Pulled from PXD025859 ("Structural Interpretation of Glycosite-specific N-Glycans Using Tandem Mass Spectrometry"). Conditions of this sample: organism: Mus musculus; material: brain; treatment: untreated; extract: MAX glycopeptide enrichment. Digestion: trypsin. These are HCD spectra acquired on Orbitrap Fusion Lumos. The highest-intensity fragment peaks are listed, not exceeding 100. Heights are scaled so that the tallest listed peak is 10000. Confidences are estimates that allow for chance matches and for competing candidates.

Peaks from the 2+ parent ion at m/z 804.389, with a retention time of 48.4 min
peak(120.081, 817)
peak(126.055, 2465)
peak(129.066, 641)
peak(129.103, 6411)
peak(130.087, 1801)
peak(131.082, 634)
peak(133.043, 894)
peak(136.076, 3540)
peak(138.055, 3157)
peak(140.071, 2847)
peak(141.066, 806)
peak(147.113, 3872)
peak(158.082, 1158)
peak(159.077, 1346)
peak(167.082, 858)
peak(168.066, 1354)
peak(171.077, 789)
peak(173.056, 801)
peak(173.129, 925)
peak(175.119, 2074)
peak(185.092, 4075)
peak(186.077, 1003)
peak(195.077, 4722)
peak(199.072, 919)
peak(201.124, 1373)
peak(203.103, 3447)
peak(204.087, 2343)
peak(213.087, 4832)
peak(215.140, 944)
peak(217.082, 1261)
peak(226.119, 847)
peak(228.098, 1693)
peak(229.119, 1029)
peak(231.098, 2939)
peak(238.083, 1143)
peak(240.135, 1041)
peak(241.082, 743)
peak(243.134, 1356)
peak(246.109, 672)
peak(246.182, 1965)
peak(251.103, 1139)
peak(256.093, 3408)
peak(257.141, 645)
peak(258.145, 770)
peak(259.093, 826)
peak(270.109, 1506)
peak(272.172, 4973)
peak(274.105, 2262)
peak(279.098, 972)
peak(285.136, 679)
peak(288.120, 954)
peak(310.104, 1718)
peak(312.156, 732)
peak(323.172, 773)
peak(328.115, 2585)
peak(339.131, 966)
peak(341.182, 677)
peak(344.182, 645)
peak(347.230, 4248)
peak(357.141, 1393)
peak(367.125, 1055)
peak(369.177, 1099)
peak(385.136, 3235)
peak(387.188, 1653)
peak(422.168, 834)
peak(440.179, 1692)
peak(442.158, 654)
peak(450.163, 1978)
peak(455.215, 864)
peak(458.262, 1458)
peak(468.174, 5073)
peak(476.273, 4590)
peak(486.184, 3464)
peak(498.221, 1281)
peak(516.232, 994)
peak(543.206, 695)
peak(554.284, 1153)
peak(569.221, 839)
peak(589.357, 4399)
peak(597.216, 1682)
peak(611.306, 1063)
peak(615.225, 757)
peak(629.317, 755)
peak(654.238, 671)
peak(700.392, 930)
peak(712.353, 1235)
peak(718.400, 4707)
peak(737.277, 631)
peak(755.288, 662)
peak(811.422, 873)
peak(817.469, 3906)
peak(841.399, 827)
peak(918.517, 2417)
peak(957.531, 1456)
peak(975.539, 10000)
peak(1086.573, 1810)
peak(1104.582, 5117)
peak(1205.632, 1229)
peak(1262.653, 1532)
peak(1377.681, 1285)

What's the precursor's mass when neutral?
Taking the proton mass 1.00728 off the m/z and then multiplying by 2 gives 1606.763 Da.

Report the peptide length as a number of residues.
It has 15 residues.

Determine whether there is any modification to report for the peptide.
No, none to report.

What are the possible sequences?
ETDGTEGTVEIETVK, very high, 99%

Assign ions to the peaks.
y1-H2O = 129.103; y1-NH3 = 130.087; int(GT-CO) = 131.082; int(GT-H2O) = 141.066; y1 = 147.113; int(GT) = 159.077; int(DG) = 173.056; int(TV-CO) = 173.129; int(TD-H2O) = 199.072; int(TV) = 201.124; a2 = 203.103; b2-H2O = 213.087; int(EI-CO) = 215.140; int(TD) = 217.082; int(VE) = 229.119; b2 = 231.098; int(GTV-H2O) = 240.135; int(EI) = 243.134; y2 = 246.182; int(TDG-H2O) = 256.093; int(GTV) = 258.145; int(GTE-H2O) = 270.109; int(TDG) = 274.105; int(GTE) = 288.120; b3-H2O = 328.115; int(IET) = 344.182; y3 = 347.230; b4-H2O = 385.136; int(EGTV) = 387.188; y4-H2O = 458.262; y4 = 476.273; b5-H2O = 486.184; y5 = 589.357; b6-H2O = 615.225; y6-H2O = 700.392; y6 = 718.400; y7 = 817.469; y8 = 918.517; y9-H2O = 957.531; y9 = 975.539; y10-H2O = 1086.573; y10 = 1104.582; y11 = 1205.632; y12 = 1262.653; y13 = 1377.681